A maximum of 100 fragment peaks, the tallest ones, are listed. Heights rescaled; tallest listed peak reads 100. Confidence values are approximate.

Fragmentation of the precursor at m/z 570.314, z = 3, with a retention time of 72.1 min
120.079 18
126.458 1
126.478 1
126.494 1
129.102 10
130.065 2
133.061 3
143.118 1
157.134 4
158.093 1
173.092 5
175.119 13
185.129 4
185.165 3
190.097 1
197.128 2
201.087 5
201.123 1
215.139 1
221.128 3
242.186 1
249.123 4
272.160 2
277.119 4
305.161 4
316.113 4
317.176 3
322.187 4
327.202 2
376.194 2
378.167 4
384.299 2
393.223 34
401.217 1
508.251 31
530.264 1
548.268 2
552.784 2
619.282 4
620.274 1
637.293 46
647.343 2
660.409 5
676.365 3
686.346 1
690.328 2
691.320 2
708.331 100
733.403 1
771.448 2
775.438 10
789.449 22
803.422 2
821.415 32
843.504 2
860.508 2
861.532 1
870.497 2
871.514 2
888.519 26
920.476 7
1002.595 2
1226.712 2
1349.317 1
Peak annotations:
708.331 → y6
637.293 → y5
393.223 → y3
821.415 → y7
508.251 → y4
888.519 → b8
789.449 → b7
120.079 → immonium F
175.119 → y1
920.476 → y8
173.092 → internal-AE-CO
201.087 → internal-AE
660.409 → b6
378.167 → internal-TFE
157.134 → internal-IA-CO
277.119 → internal-FE
185.129 → internal-IA
249.123 → internal-TF
619.282 → y5-H2O
322.187 → y2
305.161 → y2-NH3
316.113 → internal-AED
221.128 → internal-TF-CO
272.160 → internal-GIT
376.194 → y3-NH3
197.128 → internal-IT-H2O
158.093 → y1-NH3
242.186 → b2
215.139 → internal-IT
Interpretation: IKGITFEVIAEDAFR [0.98]
PTMs: none
Calculated monoisotopic mass: 1707.9196 Da
Matched intensity: 83%
Bonds covered: 10 of 14
Observed mass: 1707.920 Da

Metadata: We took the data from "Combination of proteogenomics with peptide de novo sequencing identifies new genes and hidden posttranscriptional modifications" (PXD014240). The sample was sourced from Sordaria macrospora. Sample conditions: strain: R19027 (wild type); genotype: wild type; genome: PRJNA391581; material: mycelium; time: 7 days; medium: BMM liquid medium; method: trypsin digestion, pH 8. The proteins underwent trypsin digestion.